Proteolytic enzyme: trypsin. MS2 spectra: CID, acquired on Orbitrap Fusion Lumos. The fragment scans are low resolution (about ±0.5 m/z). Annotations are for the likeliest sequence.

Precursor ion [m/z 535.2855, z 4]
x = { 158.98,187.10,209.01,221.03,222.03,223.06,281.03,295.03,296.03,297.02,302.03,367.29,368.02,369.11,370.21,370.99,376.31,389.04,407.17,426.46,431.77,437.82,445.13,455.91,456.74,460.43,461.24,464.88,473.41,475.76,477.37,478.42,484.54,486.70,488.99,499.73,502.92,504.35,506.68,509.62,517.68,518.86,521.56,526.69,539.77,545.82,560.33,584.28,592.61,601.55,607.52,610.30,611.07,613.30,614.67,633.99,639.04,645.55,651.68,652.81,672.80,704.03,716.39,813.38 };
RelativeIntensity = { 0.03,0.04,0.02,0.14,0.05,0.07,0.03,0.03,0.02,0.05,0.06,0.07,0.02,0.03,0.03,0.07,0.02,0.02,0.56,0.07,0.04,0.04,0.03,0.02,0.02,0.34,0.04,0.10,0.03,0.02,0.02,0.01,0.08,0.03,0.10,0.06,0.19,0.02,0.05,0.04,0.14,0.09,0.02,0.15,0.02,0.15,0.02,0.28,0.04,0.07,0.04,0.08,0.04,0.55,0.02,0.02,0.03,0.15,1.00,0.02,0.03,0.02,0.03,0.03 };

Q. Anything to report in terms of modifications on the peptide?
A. Yes, a TMT 6/10/11-plex tag on K9, a TMT 6/10/11-plex tag on K12 and a TMT 6/10/11-plex tag on K13.

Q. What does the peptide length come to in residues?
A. A total of 13 residues.

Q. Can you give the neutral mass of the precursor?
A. 2137.113 Da, i.e. (m/z − 1.00728) × 4.

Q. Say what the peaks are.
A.
y11+++	651.68
y10+++	613.30
y4++	460.43
y9+++	584.28
y7+++	502.92
y8+++	545.82
y11-H2O+++	645.55
y6+++	464.88
b9++	610.30
b3	302.03
b2	187.10
a2	158.98
y1	376.31
b4	389.04

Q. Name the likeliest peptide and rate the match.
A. DADSDENDK(tmt)GEK(tmt)K(tmt)
Probability correct: 0.99
Could also be: none close

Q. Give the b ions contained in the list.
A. b2, b3, b4 and b9.

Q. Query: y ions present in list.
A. y1, y4, y6, y7, y8, y9, y10 and y11.

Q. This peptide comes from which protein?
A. Pumilio homolog 1 (PUM1, Q14671), residues 244 to 256.

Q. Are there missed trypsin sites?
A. Total missed: 2 (after K9 and K12).